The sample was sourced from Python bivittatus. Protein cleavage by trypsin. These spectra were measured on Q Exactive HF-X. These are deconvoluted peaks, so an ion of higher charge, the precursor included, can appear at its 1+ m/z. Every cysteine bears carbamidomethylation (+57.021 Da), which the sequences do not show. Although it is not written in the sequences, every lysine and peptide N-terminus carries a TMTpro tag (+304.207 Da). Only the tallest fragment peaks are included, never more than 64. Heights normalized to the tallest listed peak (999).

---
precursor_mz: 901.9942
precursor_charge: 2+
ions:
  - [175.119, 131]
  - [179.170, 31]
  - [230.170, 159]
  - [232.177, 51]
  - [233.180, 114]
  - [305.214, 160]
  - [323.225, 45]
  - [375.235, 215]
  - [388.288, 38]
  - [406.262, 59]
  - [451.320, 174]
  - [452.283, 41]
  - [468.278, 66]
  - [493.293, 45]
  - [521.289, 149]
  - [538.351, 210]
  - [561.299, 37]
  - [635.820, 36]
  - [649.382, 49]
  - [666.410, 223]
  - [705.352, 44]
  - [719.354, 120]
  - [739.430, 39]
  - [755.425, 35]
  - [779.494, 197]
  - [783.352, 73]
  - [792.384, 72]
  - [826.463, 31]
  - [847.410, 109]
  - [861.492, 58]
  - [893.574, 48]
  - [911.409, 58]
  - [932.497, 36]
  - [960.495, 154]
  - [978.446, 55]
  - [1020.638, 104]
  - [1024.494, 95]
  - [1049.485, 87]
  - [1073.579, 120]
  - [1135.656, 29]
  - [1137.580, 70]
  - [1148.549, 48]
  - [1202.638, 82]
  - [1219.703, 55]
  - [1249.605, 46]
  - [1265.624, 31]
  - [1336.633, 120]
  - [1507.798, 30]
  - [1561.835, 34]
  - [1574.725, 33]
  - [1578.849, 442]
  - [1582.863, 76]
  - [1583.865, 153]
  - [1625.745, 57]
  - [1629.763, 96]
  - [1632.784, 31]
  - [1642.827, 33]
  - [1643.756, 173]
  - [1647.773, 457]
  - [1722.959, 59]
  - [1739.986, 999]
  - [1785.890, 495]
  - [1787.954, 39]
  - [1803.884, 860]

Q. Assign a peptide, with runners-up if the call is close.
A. {"TDM[Oxidation]DQIIQSK": "99%"}

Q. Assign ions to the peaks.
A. 451.32 [y1 +K], 538.35 [y2 +S], 666.41 [y3 +Q], 779.49 [y4 +I], 1020.64 [y6 +QI], 1135.66 [y7 +D], 406.26 [b1 +T], 521.29 [b2 +D], 783.35 [b4 +M[Oxidation]D], 911.41 [b5 +Q], 1024.49 [b6 +I], 1137.58 [b7 +I], 649.38 [y3-NH3], 719.35 [b4-CH4SO], 847.41 [b5-CH4SO], 960.50 [b6-CH4SO], 1073.58 [b7-CH4SO], 493.29 [a2], 305.21 [tag ion]